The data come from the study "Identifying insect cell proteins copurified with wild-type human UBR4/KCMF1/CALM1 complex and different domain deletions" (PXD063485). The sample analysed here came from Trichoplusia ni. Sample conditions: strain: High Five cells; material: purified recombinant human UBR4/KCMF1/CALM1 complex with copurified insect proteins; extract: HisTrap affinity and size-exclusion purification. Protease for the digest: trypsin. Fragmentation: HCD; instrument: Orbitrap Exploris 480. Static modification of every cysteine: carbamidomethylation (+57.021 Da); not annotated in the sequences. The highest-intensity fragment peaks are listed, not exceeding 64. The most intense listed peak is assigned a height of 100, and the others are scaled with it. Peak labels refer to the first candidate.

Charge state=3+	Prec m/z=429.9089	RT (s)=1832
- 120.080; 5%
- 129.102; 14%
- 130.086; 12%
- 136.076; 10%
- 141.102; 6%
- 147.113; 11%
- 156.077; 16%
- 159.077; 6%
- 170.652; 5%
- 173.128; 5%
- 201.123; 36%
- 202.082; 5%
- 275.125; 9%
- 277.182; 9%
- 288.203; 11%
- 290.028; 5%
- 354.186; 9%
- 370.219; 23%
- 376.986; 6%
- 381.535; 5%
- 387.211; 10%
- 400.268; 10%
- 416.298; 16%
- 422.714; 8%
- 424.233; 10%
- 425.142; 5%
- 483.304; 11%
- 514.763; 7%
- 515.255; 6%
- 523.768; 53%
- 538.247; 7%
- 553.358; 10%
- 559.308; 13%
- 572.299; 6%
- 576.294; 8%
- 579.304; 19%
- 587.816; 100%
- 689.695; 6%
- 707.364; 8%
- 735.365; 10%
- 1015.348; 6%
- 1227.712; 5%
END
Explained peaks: y(1) +K 147.113; y(3) +LR 416.298; y(4) +H 553.358; y(4)++ 277.182; y(8)++ 559.308; y(9)++ +G 587.816; b(5) 572.299; b(6) +Y 735.365; y(1)-H2O 129.102; y(1)-NH3 130.086; y(9)-NH3++ 579.304; a(6) 707.364; p-NH3+++ 424.233; imm. Y 136.076
Proposed sequence: LGMRNYHLRK
Confidence in the match: very strong, 99%
Competing matches: none close
Elemental formula: C56H94N20O13S; Error: +1.5 ppm; Share of listed intensity explained: 46%; Backbone bonds with an ion: 6 of 9; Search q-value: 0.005; Source protein: Large ribosomal subunit protein uL15 (LOC113508582, A0A7E5X521); Location: 56-65; Measured neutral mass: 1286.705 Da; Order not fixed by the main ion series: M3-N5, L8-R9